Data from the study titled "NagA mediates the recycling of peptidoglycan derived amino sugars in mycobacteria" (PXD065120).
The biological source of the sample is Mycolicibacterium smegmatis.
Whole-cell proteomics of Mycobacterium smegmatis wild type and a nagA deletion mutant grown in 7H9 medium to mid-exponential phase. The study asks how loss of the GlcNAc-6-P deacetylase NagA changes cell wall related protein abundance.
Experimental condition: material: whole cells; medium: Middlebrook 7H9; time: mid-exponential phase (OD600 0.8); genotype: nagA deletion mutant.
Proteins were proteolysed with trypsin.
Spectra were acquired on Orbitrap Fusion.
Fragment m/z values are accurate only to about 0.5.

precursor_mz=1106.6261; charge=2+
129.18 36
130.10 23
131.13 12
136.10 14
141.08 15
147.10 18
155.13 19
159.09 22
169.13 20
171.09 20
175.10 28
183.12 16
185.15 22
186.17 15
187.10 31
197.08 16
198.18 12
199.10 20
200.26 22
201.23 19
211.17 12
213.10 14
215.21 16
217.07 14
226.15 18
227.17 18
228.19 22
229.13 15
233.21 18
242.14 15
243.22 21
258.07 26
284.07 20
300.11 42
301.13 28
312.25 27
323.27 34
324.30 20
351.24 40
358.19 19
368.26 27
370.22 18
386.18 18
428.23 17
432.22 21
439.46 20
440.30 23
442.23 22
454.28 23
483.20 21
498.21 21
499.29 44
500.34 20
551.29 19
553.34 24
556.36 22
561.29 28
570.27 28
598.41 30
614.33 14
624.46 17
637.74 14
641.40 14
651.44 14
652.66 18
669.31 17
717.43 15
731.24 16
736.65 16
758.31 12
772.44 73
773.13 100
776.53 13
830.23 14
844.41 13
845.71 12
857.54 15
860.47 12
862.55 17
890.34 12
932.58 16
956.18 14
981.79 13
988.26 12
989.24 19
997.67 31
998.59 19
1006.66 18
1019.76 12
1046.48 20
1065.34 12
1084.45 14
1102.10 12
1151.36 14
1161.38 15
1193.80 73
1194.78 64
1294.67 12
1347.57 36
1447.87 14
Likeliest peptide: GAAGELVAPPGVPVPLLIGGNGTR (0.90)
Modified residues: none; Calculated monoisotopic mass: 2211.2376 Da; Mass error: +0.0 ppm; Share of listed intensity explained: 26%; Observed mass: 2211.238 Da; Order taken from the database: G1-A2, G4-E5, P9-V12, P13-V14, P15-I18, G19-T23
Peak identities: 175.10 y(1); 561.29 y(6); 997.67 y(10); 1193.80 y(12); 772.44 y(16) 2+; 857.54 y(18) 2+; 129.18 b(2); 200.26 b(3); 386.18 b(5); 499.29 b(6); 598.41 b(7); 669.31 b(8); 368.26 b(5)-H2O; 651.44 b(8)-H2O; 358.19 a(5); 641.40 a(8); 998.59 y(10) M+1; 1194.78 y(12) M+1